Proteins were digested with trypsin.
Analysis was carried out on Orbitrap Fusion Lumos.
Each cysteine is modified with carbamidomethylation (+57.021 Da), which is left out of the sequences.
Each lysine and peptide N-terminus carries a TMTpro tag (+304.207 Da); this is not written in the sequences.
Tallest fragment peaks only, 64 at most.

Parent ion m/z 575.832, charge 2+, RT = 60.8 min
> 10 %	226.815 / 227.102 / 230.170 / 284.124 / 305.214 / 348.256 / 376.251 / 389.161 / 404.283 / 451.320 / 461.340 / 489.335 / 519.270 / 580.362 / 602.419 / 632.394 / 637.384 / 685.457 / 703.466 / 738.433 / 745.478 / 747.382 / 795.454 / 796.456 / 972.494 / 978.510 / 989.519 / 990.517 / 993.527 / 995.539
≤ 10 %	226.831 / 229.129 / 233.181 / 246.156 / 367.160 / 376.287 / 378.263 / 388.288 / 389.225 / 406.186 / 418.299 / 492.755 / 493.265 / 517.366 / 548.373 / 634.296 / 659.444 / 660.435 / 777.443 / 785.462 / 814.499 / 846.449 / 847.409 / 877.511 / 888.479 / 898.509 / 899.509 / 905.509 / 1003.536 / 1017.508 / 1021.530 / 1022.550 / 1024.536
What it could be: {"VLDICAR": "firm"}
Modifications: only the fixed ones | Molecular formula: C43[13C]7H88N12[15N]2O14S | Calculated mass: 1149.6501 Da | Bonds covered: 5 of 6 | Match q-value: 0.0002 | Precursor neutral mass: 1149.649 Da | Residues the ladder does not order: A6-R7
Peak identities: 229.129 [y(2)-NH3+], 246.156 [y(2)+], 305.214 [intact tag], 376.287 [a(1)+], 389.161 [y(3)-NH3+], 404.283 [b(1)+], 406.186 [y(3)+], 517.366 [b(2)+], 519.270 [y(4)+], 632.394 [b(3)+], 634.296 [y(5)+], 745.478 [b(4)+], 747.382 [y(6)+], 877.511 [a(5)+], 905.509 [b(5)+]